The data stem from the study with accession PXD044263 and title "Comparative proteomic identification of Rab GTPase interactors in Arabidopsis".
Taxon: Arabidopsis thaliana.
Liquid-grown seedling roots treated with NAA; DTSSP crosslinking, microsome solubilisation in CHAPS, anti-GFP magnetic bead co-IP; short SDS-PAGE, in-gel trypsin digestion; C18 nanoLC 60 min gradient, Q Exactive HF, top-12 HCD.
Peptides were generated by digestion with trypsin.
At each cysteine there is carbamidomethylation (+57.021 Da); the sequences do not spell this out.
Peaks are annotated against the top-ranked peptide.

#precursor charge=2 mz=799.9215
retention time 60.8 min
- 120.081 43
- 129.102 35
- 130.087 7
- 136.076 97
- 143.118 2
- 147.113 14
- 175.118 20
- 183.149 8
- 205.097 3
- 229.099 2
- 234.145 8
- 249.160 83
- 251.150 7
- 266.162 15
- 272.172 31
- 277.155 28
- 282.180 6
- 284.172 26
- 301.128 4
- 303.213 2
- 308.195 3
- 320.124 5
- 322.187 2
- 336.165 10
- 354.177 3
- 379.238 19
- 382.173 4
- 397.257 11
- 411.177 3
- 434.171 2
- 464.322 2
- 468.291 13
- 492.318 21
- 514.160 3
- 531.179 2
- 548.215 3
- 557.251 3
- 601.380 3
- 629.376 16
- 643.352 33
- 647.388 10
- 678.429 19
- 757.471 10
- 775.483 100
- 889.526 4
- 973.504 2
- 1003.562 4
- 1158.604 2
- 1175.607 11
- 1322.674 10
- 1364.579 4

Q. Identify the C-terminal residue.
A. Lysine (K).

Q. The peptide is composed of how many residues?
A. Peptide length = 14 residues.

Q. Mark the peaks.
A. 120.08 [immonium F]; 129.10 [y1-H2O]; 130.09 [y1-NH3]; 136.08 [immonium Y]; 147.11 [y1]; 205.10 [FG internal]; 249.16 [a2]; 251.15 [LH internal]; 266.16 [y2-H2O]; 277.16 [b2]; 282.18 [PLA internal]; 284.17 [y2]; 308.20 [PPL internal]; 320.12 [FGD internal]; 322.19 [ALH internal]; 397.26 [y3]; 468.29 [y4]; 492.32 [PPLAL internal]; 629.38 [PPLALH internal]; 678.43 [y6]; 775.48 [y7]; 889.53 [y8]; 1003.56 [y9]; 1175.61 [y11]; 1322.67 [y12]

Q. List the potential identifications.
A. YLFGDNNPPLALHK
Probability correct: 0.99